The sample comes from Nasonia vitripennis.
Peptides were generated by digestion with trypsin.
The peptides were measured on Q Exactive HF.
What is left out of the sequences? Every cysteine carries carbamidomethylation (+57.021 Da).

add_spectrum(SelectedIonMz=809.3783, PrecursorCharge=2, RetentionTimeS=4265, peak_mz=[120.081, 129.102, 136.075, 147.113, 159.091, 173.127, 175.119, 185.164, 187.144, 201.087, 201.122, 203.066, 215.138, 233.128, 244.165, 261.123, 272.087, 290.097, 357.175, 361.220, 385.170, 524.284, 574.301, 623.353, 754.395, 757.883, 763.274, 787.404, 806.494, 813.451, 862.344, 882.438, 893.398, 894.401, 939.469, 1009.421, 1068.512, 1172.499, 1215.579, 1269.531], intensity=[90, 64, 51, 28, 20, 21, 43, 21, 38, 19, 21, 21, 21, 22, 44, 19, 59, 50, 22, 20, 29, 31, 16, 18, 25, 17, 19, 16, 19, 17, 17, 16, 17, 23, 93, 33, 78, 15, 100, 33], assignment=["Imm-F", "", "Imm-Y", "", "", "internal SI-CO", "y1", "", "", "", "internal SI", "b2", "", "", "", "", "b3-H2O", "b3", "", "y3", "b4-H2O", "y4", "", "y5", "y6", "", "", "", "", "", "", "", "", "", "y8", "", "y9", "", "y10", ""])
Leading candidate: SDSIFEGQMVYSVR
Confidence: strong
Modified residues: none; Cleavages seen: 10 of 13; Species: Nasonia vitripennis; Measured neutral mass: 1616.742 Da